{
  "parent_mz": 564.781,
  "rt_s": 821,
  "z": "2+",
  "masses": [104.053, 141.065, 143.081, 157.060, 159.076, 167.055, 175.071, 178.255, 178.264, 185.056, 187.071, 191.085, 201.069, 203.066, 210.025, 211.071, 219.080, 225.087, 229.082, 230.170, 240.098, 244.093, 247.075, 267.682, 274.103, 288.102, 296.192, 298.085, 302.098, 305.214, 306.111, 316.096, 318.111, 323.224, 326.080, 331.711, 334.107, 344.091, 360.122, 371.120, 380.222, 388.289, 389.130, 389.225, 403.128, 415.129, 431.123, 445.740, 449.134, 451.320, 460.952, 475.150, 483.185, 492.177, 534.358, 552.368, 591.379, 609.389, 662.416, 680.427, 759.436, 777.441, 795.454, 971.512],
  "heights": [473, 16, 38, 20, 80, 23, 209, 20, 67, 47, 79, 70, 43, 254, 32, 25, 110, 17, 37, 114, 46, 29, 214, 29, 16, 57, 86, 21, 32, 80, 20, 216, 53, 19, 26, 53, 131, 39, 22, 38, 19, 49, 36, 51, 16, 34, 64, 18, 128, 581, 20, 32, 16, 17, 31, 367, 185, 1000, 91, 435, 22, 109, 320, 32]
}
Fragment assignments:
- y1, 451.320
- y2, 552.368
- y3, 609.389
- y4, 680.427
- y5, 795.454
- b2, 203.066
- b3, 334.107
- b4, 449.134
- y2-H2O, 534.358
- y3-H2O, 591.379
- y4-H2O, 662.416
- y4-H2O++, 331.711
- y5-H2O, 777.441
- y5-H2O++, 389.225
- b2-H2O, 185.056
- b3-H2O, 316.096
- b4-H2O, 431.123
- a2, 175.071
- a3, 306.111
- internal GT-H2O, 141.065
- internal GT, 159.076
- internal DA, 187.071
- internal SM-CO, 191.085
- internal SM-H2O, 201.069
- internal SM, 219.080
- internal DAG, 244.093
- internal MD, 247.075
- internal MDA, 318.111
- M immonium, 104.053
- tag ion, 305.214
Best hit: DSMDAGTK(+304.21)
Chance of being right: 99%
Runners-up: none
Modifications: a TMTpro tag on K8
Chemical formula: C39[13C]7H78N10[15N]2O18S
Calculated mass: 1127.5453 Da
Intensity explained: 83%
Bond coverage: 6 of 7
Order taken from the database: D1-S2

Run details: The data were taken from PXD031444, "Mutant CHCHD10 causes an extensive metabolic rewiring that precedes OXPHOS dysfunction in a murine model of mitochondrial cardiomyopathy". Sample from Mus musculus. The study asks how mutant CHCHD10 drives metabolic rewiring and the mitochondrial integrated stress response in the heart before bioenergetic failure. Heart tissue from CHCHD10 knock-in mutant mice and wild-type controls was profiled by proteomics. Conditions of this sample: material: heart. Digestion enzyme: trypsin. MS/MS on Orbitrap Fusion Lumos, fragmentation by HCD.